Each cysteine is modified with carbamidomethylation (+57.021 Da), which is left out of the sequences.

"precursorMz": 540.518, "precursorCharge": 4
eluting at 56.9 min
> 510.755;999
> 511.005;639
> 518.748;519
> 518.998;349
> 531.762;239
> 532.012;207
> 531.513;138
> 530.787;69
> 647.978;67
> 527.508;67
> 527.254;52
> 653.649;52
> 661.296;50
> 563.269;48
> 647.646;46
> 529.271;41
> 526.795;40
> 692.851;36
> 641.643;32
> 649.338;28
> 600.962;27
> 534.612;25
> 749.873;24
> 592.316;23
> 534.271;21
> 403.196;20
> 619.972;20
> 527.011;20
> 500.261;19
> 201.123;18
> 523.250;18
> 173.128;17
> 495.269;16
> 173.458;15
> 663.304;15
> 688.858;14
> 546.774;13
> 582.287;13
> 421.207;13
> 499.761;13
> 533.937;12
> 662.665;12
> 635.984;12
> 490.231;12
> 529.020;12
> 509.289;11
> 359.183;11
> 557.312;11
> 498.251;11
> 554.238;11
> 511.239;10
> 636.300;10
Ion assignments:
* 526.795 = y10^2
* 592.316 = y11^2 +M
* 649.338 = y12^2 +N
* 692.851 = y13^2 +S
* 749.873 = y14^2 +N
* 533.937 = y15^3 +T
* 653.649 = y19^3
* 201.123 = b2 +SL
* 173.128 = a2
* 534.271 = y15^3 M+1
Assignment: SLSQGSTNSNMLDVQGGAHKK - 90%
Elemental formula: C87H147N29O33S
Calculated mass: 2158.0437 Da
Bond coverage: 7 of 20
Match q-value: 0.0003
Order taken from the database: S1-L2, S3-S6, L12-K21

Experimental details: Sample organism: Mus musculus. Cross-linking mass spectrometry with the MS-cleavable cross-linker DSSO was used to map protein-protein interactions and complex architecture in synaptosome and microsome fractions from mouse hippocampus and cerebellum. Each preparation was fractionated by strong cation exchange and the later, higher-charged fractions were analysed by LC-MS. Sample conditions: run type: fraction series; strain: C57BL/6; material: hippocampus; extract: synaptosome fraction; treatment: DSSO cross-linking; fraction: SCX fraction 18. Digested with trypsin. Instrument: LTQ Orbitrap Elite; fragmentation: CID.